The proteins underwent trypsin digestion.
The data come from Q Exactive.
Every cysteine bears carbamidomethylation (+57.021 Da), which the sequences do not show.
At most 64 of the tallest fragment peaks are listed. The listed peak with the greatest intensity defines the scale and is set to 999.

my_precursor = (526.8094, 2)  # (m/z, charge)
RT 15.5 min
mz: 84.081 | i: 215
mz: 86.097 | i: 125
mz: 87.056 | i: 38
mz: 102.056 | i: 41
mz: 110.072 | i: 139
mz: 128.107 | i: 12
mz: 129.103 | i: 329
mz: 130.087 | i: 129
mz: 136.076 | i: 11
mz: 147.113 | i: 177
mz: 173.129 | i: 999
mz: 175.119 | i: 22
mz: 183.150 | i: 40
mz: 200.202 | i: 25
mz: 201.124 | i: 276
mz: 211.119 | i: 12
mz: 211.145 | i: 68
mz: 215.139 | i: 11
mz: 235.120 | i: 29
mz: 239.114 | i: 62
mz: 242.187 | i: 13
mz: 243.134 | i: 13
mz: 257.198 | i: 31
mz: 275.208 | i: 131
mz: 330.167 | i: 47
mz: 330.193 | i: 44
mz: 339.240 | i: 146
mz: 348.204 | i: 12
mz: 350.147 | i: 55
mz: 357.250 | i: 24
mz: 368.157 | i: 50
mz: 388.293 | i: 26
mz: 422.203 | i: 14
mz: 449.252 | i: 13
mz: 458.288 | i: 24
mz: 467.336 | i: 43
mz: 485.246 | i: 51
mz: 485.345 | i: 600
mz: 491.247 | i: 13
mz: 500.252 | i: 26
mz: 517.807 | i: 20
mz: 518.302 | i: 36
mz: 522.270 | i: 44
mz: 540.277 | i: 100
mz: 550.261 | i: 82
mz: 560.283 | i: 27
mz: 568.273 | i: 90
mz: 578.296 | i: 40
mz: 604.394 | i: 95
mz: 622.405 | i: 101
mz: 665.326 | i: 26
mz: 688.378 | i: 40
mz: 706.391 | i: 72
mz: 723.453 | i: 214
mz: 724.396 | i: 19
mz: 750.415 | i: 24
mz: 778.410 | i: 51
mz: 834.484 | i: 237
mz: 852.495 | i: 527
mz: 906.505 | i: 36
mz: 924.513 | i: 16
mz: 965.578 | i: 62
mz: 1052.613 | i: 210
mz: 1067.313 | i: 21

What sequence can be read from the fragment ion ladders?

Precursor m/z 526.8094 at 2+ works out to 1051.604 Da neutral mass.

y ladder from the C-terminus, baseline water + proton = 19.018:
y1 147.113: +128.095 = K
y2 275.208: +128.095 = K
y3 388.293: +113.085 = L/I
y4 485.345: +97.052 = P
y5 622.405: +137.060 = H
y6 723.453: +101.048 = T
y7 852.495: +129.042 = E
y8 965.578: +113.083 = L/I
Interval from the last y ion to the full peptide (MH+): 87.03 = S

b series, N-terminal residue first, counted from a proton (1.007):
b2 201.124: +200.117 = perhaps L/I + S, or T + V (order unknown)
b3 330.167: +129.043 = E
b5 568.273: +238.106 = perhaps H + T (order unknown)
b6 665.326: +97.053 = P
b7 778.410: +113.084 = L/I
b8 906.505: +128.095 = K
Subtract the last b ion from the whole peptide (MH+, less water): 128.10 = K

The spectrum matches SLETHPIKK, whose calculated mass is 1051.603 Da. Caveat: nothing in these steps tells L from I.

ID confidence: 99%
Ions assigned: a2 173.129, y4 485.345, y7 852.495, y1-H2O 129.103, b2 201.124, y7-H2O 834.484, K-NH3 immonium 84.081, y6 723.453, precursor 1052.613, y1 147.113, int. PIK 339.240, H immonium 110.072, y2 275.208, y1-NH3 130.087, L/I immonium 86.097, y5 622.405, a5 540.277, b5 568.273, b5-H2O 550.261, int. PI 211.145, int. TH 239.114, y8 965.578, int. ETH-H2O 350.147, b7 778.410, int. ETH 368.157, b3 330.167, y4-H2O 467.336, E immonium 102.056, int. PI-CO 183.150, b8 906.505, y2-H2O 257.198, int. HP 235.120, y3 388.293, b6 665.326, a7 750.415, precursor-H2O^2 517.807, int. LE 243.134, int. IK 242.187, int. THPI 449.252, int. HPI 348.204, int. TH-CO 211.119, int. LE-CO 215.139